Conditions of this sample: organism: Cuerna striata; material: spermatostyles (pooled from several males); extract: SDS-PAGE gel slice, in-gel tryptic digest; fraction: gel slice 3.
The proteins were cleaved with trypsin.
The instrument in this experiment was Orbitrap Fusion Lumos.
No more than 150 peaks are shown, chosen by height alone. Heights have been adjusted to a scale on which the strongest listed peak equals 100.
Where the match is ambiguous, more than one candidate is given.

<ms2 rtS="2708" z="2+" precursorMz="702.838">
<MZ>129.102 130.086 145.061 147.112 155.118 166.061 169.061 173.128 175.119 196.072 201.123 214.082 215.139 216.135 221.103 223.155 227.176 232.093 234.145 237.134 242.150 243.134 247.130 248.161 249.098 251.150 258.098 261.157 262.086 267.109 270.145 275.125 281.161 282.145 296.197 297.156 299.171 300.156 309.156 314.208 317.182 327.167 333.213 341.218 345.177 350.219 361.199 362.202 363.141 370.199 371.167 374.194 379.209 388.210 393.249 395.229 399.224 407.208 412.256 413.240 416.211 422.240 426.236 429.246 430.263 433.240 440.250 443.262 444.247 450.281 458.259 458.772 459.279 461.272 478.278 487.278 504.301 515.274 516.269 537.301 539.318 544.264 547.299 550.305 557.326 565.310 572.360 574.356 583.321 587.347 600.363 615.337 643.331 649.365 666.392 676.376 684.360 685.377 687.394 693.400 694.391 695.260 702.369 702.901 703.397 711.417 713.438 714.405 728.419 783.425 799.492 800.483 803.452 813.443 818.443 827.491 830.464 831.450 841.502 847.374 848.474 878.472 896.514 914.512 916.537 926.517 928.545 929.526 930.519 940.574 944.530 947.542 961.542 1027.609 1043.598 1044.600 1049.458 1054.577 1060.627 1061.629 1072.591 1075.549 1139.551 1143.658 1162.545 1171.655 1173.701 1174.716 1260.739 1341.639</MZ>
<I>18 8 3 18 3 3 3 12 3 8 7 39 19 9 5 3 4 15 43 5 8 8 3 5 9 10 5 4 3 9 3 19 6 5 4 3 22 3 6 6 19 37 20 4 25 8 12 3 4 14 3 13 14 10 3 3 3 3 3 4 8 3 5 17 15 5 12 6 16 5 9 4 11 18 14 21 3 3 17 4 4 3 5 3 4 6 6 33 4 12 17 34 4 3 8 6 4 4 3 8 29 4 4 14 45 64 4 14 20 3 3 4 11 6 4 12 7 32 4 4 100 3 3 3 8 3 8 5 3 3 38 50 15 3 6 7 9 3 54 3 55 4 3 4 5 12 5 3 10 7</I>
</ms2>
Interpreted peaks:
129.102 → y1-H2O
130.086 → y1-NH3
147.112 → y1
215.139 → a2
243.134 → b2
261.157 → y2
429.246 → y4
1049.458 → y9
1162.545 → y10
Candidate sequences:
  EIITTC[Carbamidomethyl]EEPANK, probable, 90%
Formula: C58H97N15O23S | Theoretical neutral mass: 1403.6602 Da | Matched intensity: 6% | Backbone bonds with an ion: 5 of 11 | Protein match: Ferritin (g.13396, A0A1B6F9S5) | Position in protein: 147-158 | Order not fixed by the main ion series: E1-I2, T4-E8, P9-A10
Probably mixed in: EHNM[Oxidation]NAFLANTK, charge 2, m/z 703.33; its peaks: y2 248.161, b2 267.109, y3 362.202, y4 433.240, y8 878.472, y10 1139.551